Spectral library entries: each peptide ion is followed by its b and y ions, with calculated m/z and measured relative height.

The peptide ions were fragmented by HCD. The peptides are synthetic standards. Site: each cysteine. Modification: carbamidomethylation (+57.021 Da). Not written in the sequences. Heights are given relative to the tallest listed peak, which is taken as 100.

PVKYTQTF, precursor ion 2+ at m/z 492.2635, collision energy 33
166.086 100 y1
197.128 28 b2
267.134 60 y2
295.171 5 b5^2
325.223 18 b3
359.200 3 b6^2
395.193 3 y3
409.724 9 b7^2
488.287 18 b4
589.334 11 b5
717.393 19 b6
787.398 37 y6
818.441 10 b7
886.467 20 y7

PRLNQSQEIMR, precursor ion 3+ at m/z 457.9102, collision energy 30
175.119 43 y1
210.125 3 y3^2
241.148 15 b4^2
254.161 22 b2
305.177 26 b5^2
306.159 33 y2
338.676 1 y5^2
348.693 16 b6^2
367.245 7 b3
412.722 2 b7^2
419.243 57 y3
446.221 9 y7^2
477.244 4 b8^2
481.288 48 b4
548.286 100 y4
609.347 35 b5
637.835 3 y10^2
676.345 53 y5
696.379 14 b6
763.377 23 y6
824.437 4 b7
891.435 1 y7
953.480 4 b8

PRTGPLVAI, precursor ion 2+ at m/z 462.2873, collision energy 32
132.102 31 y1
203.139 39 y2
254.161 3 b2
255.145 10 b5^2
302.207 1 y3
311.687 11 b6^2
361.221 8 b7^2
396.740 2 b8^2
412.230 6 b4
509.283 2 b5
622.367 100 b6
721.436 64 b7
792.473 26 b8

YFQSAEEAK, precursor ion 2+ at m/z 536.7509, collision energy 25
147.113 5 y1
218.150 13 y2
311.139 66 b2
347.193 6 y3
381.685 17 y7^2
439.198 16 b3
455.219 19 y8^2
476.235 7 y4
526.230 3 b4
547.272 14 y5
634.304 66 y6
762.363 100 y7
909.431 20 y8

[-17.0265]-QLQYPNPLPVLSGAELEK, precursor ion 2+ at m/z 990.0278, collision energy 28
147.113 5 y1
225.123 4 b2
276.155 3 y2
353.182 100 b3
389.239 3 y3
516.245 28 b4
518.282 2 y4
521.793 6 y10^2
613.298 1 b5
626.861 7 y12^2
646.341 6 y6
683.882 2 y13^2
727.341 9 b6
732.409 48 y14^2
733.373 10 y7
813.940 18 y15^2
824.394 4 b7
846.457 10 y8
877.970 1 y16^2
937.478 3 b8
945.525 3 y9
1042.578 81 y10
1155.662 4 y11
1252.715 49 y12
1366.758 6 y13
1463.810 45 y14
1626.874 1 y15

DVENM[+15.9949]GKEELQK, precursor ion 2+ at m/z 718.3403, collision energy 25
147.113 33 y1
546.771 67 y9^2
611.293 100 y10^2
660.827 67 y11^2
831.457 33 y7

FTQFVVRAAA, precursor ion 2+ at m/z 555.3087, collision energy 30
161.092 3 y2
249.123 23 b2
293.687 2 y6^2
377.182 16 b3
388.230 20 y4
431.251 5 y8^2
439.748 3 b7^2
475.266 4 b8^2
481.775 3 y9^2
487.299 42 y5
524.250 5 b4
586.367 52 y6
623.319 2 b5
733.436 100 y7
861.494 53 y8
878.488 2 b7
949.525 3 b8
962.542 12 y9

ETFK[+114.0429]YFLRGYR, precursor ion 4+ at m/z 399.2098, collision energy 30
175.119 4 y1
231.098 1 b2
332.698 17 y5^2
395.204 4 y3
406.232 52 y6^2
455.247 2 y9^3
487.764 100 y7^2
608.833 5 y8^2

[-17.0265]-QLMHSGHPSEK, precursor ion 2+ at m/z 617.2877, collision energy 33
147.113 22 y1
276.155 16 y2
356.164 2 b3
363.187 17 y3
387.671 5 b7^2
436.198 1 b8^2
439.709 46 y8^2
460.240 100 y4
479.714 10 b9^2
493.223 29 b4
505.230 13 y9^2
544.235 17 b10^2
580.255 20 b5
597.299 6 y5
637.276 18 b6
654.321 20 y6
741.353 51 y7
774.335 53 b7
871.388 3 b8
878.411 13 y8
958.420 3 b9
1009.452 1 y9
1087.463 6 b10

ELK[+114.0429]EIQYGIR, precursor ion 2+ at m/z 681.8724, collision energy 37
175.119 21 y1
288.203 4 y2
345.224 21 y3
485.272 19 b3
508.288 34 y4
560.809 4 y8^2
636.346 55 y5
749.430 73 y6
878.473 100 y7
1120.611 26 y8

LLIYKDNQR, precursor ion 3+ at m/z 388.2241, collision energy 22
227.175 16 b2
330.675 14 y5^2
412.206 36 y6^2
417.220 4 y3
468.749 100 y7^2
525.291 41 y8^2
532.247 14 y4
660.342 17 y5
823.406 7 y6

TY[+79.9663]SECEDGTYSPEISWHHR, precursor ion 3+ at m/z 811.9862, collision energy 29
175.119 7 y1
312.178 16 y2
345.085 77 b2
418.220 4 y6^2
432.117 14 b3
449.237 7 y3
531.267 57 y8^2
561.159 13 b4
574.783 34 y9^2
635.316 5 y4
656.315 8 y10^2
706.839 6 y11^2
721.190 4 b5
722.348 34 y5
735.350 26 y12^2
792.863 25 y13^2
835.432 15 y6
857.384 22 y14^2
937.400 50 y15^2
964.475 5 y7
1001.921 22 y16^2
1045.437 100 y17^2
1061.528 64 y8
1148.560 33 y9
1311.623 5 y10

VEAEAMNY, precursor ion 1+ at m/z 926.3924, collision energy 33
182.081 6 y1
229.118 100 b2
296.124 57 y2
300.155 89 b3
427.165 13 y3
429.198 52 b4
498.202 7 y4
500.235 45 b5
631.276 13 b6
745.319 3 b7